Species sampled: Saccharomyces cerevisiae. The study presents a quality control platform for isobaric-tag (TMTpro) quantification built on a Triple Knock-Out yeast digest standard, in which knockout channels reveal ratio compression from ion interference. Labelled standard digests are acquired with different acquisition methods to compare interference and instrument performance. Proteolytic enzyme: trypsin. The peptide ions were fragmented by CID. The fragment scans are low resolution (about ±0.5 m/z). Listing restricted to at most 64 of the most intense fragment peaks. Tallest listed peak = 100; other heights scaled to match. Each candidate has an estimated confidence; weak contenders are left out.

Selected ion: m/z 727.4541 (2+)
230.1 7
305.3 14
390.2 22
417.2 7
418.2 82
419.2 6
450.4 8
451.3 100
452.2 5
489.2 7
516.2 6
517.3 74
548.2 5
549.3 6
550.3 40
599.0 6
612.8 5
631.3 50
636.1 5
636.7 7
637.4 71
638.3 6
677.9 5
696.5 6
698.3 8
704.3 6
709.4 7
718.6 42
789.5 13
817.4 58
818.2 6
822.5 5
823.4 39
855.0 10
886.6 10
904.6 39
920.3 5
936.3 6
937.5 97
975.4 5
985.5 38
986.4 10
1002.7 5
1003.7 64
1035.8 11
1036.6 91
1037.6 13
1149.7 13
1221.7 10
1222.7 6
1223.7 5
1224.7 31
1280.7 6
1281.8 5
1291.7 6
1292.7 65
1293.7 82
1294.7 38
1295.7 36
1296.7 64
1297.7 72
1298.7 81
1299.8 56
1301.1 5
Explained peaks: 451.3 -> y1; 550.3 -> y2; 637.4 -> y3; 823.4 -> y4; 937.5 -> y5; 1036.6 -> y6; 418.2 -> b1; 517.3 -> b2; 631.3 -> b3; 817.4 -> b4; 904.6 -> b5; 1003.7 -> b6; 886.6 -> b5-H2O; 985.5 -> b6-H2O; 390.2 -> a1; 489.2 -> a2; 789.5 -> a4; 718.6 -> precursor-H2O²⁺; 419.2 -> b1 isotope; 452.2 -> y1 isotope; 638.3 -> y3 isotope; 986.4 -> b6-H2O isotope; 1037.6 -> y6 isotope
Peptide candidates: {"[iTRAQ8plex]-LVNWSVK[iTRAQ8plex]": "99%"}
Theoretical neutral mass: 1452.8914 Da
Share of listed intensity explained: 57%
Source protein: Valine--tRNA ligase, mitochondrial (VAS1, P07806)
Protein positions: 320-326
Protein's organism: Saccharomyces cerevisiae
Neutral mass: 1452.894 Da
Order not fixed by the main ion series: none